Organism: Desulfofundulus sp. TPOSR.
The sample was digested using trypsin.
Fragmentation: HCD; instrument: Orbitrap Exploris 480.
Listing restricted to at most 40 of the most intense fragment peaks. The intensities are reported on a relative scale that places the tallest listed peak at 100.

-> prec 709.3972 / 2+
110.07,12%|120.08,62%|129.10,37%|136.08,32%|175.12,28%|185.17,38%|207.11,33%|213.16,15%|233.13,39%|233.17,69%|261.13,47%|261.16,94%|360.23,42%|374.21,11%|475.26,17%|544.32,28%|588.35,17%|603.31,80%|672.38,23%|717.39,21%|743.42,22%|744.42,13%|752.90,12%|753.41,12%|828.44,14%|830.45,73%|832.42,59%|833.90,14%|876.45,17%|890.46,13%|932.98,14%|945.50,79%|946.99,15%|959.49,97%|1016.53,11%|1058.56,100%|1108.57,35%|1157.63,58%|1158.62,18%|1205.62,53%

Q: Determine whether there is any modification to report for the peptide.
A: No.

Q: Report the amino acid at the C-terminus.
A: Arginine (R).

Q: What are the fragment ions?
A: y1 +R (175.12) | y4 +AGA (374.21) | y5 +T (475.26) | y6 +L (588.35) | y7 +E (717.39) | y8 +D (832.42) | y9 +L (945.50) | y10 +Y (1108.57) | y11 +P (1205.62) | y11++ (603.31) | b2 +VI (213.16) | a2 (185.17) | Imm-Y (136.08)

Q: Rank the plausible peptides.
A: VIPYLDELTAGAR
Assignment confidence: strong

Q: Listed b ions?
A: b2.